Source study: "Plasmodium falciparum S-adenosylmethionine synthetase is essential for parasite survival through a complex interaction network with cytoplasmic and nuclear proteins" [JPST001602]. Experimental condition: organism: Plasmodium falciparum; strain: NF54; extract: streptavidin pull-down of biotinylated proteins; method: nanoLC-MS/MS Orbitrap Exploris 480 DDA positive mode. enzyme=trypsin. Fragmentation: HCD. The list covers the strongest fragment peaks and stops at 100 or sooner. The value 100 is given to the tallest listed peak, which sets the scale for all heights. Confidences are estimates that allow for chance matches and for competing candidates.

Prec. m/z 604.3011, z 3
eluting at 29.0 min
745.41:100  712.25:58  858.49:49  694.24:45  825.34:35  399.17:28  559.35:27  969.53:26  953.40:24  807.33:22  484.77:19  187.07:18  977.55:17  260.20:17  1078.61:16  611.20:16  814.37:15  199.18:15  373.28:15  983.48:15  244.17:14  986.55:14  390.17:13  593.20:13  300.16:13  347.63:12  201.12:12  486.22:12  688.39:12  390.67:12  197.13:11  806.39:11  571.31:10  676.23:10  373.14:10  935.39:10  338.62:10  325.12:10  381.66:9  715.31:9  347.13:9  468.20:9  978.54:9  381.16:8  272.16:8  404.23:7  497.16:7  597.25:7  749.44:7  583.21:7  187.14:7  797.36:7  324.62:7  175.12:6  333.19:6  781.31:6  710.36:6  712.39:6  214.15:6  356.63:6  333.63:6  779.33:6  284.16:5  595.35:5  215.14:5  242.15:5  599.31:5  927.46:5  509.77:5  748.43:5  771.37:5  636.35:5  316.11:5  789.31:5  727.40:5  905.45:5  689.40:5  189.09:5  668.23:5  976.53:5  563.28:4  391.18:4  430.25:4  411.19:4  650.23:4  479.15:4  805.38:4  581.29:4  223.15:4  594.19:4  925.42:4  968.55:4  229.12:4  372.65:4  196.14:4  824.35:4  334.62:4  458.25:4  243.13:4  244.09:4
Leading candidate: EDDHNTIQIGEGELLK (high, 99%)
Share of listed intensity explained: 56%
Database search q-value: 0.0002
Assigned peaks:
mz,ion
187.07,internal GE
187.14,y3^2
197.13,internal TI-H2O
214.15,internal IQ-CO
215.14,internal TI
242.15,internal IQ
243.13,internal EL
244.09,internal GEG
260.20,y2
300.16,internal IGE
316.11,internal EGE
347.63,b6-H2O^2
356.63,b6^2
373.14,internal GEGE
373.28,y3
479.15,b4-H2O
484.77,y9-H2O^2
497.16,b4
559.35,y5
583.21,a5
593.20,b5-H2O
611.20,b5
688.39,y6
694.24,b6-H2O
712.25,b6
727.40,y7-H2O
745.41,y7
807.33,b7-H2O
825.34,b7
858.49,y8
935.39,b8-H2O
953.40,b8
968.55,y9-H2O
969.53,y9-NH3
986.55,y9